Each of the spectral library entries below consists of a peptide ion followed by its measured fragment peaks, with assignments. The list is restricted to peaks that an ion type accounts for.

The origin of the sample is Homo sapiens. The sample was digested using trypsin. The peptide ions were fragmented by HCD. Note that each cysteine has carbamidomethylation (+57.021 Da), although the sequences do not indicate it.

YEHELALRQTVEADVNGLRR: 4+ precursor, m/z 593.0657
102.06  54 E immonium
110.07  348 H immonium
112.09  37 R-NH3 immonium
136.08  427 Y immonium
173.13  107 internal TV-CO
175.12  137 y1
201.12  68 internal TV
229.12  49 internal VE
239.11  39 internal EH-CO
249.10  76 internal EH-H2O
265.12  251 a2
267.11  156 internal EH
293.11  74 b2
357.72  691 y6^2
412.16  47 b3-H2O
430.17  120 b3
450.75  106 y8^2
484.30  21 y4-NH3
505.28  45 y13^3
506.77  18 b8^2
515.27  47 y9^2
520.04  999 y18^4
520.29  997 y18^4 M+1
542.97  68 y14^3
552.30  77 y19^4
552.55  47 y19^4 M+1
559.21  57 b4
564.81  70 y10^2
566.65  187 y15^3
588.56  19 p-H2O^4
588.81  86 p-NH3^4
589.06  83 p-NH3^4 M+1
589.31  93 p-NH3^4 M+2
598.34  79 y5-NH3
604.35  489 y16^3
615.33  58 y11^2
621.32  37 b10^2
647.36  769 y17^3
670.85  54 b11^2
672.30  18 b5
679.36  89 y12^2
693.05  757 y18^3
735.37  20 b12^2
736.06  179 y19^3
743.33  18 b6
828.40  19 b14^2
840.96  19 y15-NH3^2
Certainty: 0.99

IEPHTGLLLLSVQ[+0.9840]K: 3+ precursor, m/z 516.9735
102.06  138 E immonium
110.07  249 H immonium
129.10  197 y1-H2O
130.09  139 y1-NH3
143.12  128 internal GL-CO
147.11  305 y1
159.08  34 internal TG
159.11  51 internal SV-CO
171.11  99 internal GL
187.11  117 internal SV
199.18  263 internal LL-CO
201.12  52 internal LS
207.12  134 internal PH-CO
215.14  916 a2
227.18  141 internal LL
229.12  46 internal VQ[+0.9840]
235.12  999 internal PH
239.11  107 internal HT
243.13  425 b2
258.15  412 y2-H2O
272.16  31 internal TGL
276.16  379 y2
284.20  29 internal GLL
288.17  30 y5^2
296.20  46 internal LLS-H2O
314.21  85 internal LLS
316.15  36 internal SVQ[+0.9840]
336.17  46 internal PHT
374.70  29 b7^2
375.22  210 y3
393.19  52 internal PHTG
429.24  48 internal LSVQ[+0.9840]
444.24  27 y4-H2O
462.26  776 y4
506.27  246 internal PHTGL
557.33  30 y5-H2O
575.34  803 y5
596.36  300 y11-H2O^2
605.36  195 y11^2
617.30  150 b6-H2O
619.36  188 internal PHTGLL
635.31  194 b6
644.89  220 y12-H2O^2
653.89  209 y12^2
688.42  600 y6
709.41  51 y13-H2O^2
720.40  126 a7
730.39  203 b7-H2O
748.40  624 b7
801.51  182 y7
843.47  92 b8-H2O
861.48  474 b8
971.62  246 y9
974.57  143 b9
1054.65  133 y10-H2O
1072.66  436 y10
Certainty: 0.99